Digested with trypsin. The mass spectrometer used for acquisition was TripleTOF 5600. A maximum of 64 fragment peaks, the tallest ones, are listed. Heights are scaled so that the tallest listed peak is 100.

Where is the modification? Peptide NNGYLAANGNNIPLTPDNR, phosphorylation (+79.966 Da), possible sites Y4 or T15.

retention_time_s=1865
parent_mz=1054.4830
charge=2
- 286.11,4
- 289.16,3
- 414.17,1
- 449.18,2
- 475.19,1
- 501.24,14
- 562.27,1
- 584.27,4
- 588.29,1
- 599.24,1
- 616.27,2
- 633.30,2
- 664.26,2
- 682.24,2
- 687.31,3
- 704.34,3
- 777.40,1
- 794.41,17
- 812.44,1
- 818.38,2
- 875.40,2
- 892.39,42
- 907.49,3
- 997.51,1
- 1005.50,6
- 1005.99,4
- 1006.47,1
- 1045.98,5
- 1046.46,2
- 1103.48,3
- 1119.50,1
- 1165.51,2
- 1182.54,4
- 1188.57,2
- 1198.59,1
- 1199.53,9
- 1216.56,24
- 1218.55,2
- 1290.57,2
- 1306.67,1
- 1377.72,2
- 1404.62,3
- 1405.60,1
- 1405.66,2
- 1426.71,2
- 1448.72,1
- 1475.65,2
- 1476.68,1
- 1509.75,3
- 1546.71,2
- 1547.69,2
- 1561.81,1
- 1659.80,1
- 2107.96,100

The modified site is T15, giving NNGYLAANGNNIPLT[Phospho]PDNR. The ion evidence from y7+ at 892.39, b11+ at 1103.48 and b12+ at 1216.56 matches a modified T15 and not a modification on Y4.

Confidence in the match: firm, 99%
Labelled peaks: 286.11 b3+ | 289.16 y2+ | 449.18 b4+ | 501.24 y4+ | 562.27 b5+ | 584.27 y5-H3PO4+ | 616.27 b6-NH3+ | 633.30 b6+ | 664.26 y5-H2O+ | 682.24 y5+ | 687.31 b7-NH3+ | 704.34 b7+ | 794.41 y7-H3PO4+ | 818.38 b8+ | 875.40 b9+ | 892.39 y7+ | 907.49 y8-H3PO4+ | 1005.50 precursor-H3PO4++ | 1045.98 precursor-NH3++ | 1103.48 b11+ | 1119.50 y9+ | 1188.57 a12+ | 1199.53 b12-NH3+ | 1216.56 b12+ | 1290.57 y11+ | 1306.67 y12-H3PO4+ | 1404.62 y12+ | 1426.71 b14+ | 1448.72 y14-H3PO4+ | 1475.65 y13+ | 1509.75 b15-H3PO4+ | 1546.71 y14+ | 1561.81 y15-H3PO4+ | 1659.80 y15+ | 2107.96 precursor+